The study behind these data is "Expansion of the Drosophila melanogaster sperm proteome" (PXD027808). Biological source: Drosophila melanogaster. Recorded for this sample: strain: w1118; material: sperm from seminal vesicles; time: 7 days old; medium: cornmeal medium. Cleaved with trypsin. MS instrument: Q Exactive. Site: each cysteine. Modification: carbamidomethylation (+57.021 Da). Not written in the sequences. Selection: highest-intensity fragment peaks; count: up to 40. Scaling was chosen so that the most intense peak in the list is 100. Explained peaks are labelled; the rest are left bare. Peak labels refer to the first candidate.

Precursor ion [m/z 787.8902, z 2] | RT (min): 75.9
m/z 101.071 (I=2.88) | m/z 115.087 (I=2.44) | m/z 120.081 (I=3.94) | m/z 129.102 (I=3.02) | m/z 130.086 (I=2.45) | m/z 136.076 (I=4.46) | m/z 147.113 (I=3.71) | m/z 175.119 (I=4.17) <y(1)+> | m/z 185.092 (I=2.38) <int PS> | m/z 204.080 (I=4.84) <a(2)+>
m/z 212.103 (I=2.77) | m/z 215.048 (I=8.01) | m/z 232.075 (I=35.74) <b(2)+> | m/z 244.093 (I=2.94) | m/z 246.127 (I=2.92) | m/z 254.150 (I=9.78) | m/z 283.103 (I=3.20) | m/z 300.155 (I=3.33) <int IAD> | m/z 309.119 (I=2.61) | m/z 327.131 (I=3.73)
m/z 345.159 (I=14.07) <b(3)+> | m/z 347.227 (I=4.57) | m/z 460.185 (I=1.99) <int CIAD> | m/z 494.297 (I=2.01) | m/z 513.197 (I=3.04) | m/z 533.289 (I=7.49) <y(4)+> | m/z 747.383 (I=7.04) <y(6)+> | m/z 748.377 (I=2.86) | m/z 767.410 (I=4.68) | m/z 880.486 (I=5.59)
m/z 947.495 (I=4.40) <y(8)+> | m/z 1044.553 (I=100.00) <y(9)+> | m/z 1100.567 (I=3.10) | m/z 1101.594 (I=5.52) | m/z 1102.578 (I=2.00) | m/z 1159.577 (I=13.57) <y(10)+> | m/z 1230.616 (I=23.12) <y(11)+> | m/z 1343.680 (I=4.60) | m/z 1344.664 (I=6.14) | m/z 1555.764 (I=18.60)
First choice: ACIADPSIVDNLMR, probability 0.99
Chemical formula: C65H111N19O22S2
Share of listed intensity explained: 65%
Bond coverage: 8 of 13
Protein: Dynein-1, subspecies f (Dhc98D, Q9VAV5)
Precursor neutral mass: 1573.766 Da
Order not shown by the fragments: A1-C2, S7-I8, V9-D10, N11-M13